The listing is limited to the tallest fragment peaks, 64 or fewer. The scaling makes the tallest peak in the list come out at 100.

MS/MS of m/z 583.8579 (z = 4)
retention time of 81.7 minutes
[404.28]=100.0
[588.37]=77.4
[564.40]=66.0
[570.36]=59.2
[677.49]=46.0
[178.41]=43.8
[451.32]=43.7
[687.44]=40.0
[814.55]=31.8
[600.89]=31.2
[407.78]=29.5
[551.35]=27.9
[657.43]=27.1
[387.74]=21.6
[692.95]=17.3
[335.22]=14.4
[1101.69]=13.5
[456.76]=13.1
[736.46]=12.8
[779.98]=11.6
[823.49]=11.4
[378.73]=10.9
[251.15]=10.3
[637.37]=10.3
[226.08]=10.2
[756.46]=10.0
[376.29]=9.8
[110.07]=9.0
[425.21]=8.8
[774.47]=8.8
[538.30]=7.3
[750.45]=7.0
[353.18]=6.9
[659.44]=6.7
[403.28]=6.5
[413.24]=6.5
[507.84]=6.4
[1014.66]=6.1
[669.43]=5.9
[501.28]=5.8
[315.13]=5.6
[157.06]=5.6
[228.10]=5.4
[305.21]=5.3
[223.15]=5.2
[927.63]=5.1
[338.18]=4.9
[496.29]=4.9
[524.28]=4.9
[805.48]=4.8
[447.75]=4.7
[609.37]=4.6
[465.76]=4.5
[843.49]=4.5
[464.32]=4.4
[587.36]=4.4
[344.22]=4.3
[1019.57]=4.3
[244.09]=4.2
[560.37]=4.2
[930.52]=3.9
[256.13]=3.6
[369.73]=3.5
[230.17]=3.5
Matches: {"[TMTpro]-VPSVSSSALVSSLHLLK[TMTpro]": "secure, 99%"}
PTMs: a TMTpro tag on the N-terminus and a TMTpro tag on K17
Mass error: +0.1 ppm
Matched intensity: 77%
Bonds covered: 15 of 16
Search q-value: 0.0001
Protein's organism: Homo sapiens
Order taken from the database: P2-S3
Interpreted peaks: 110.07 -> imm(H) | 223.15 -> int LH-CO | 251.15 -> int LH | 305.21 -> tag ion | 338.18 -> int SLH | 376.29 -> a1 | 404.28 -> b1 | 407.78 -> y4^2+ | 425.21 -> int SSLH | 451.32 -> y1 | 464.32 -> y5^2+ | 507.84 -> y6^2+ | 551.35 -> y7^2+ | 560.37 -> a3 | 564.40 -> y2 | 570.36 -> b3-H2O | 588.37 -> b3 | 600.89 -> y8^2+ | 657.43 -> y9^2+ | 659.44 -> a4 | 669.43 -> b4-H2O | 677.49 -> y3 | 687.44 -> b4 | 692.95 -> y10^2+ | 736.46 -> y11^2+ | 756.46 -> b5-H2O | 774.47 -> b5 | 779.98 -> y12^2+ | 814.55 -> y4 | 823.49 -> y13^2+ | 843.49 -> b6-H2O | 927.63 -> y5 | 930.52 -> b7-H2O | 1014.66 -> y6 | 1019.57 -> b8 | 1101.69 -> y7

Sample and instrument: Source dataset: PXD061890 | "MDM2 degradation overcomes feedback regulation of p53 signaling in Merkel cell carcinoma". Origin (species): Homo sapiens. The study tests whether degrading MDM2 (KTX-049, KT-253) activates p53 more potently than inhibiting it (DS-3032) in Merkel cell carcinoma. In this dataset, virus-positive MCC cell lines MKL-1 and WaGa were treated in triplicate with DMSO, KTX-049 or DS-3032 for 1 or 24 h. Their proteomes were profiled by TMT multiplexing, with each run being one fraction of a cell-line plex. enzyme=trypsin. Fragmentation by HCD; spectra measured on Orbitrap Fusion Lumos.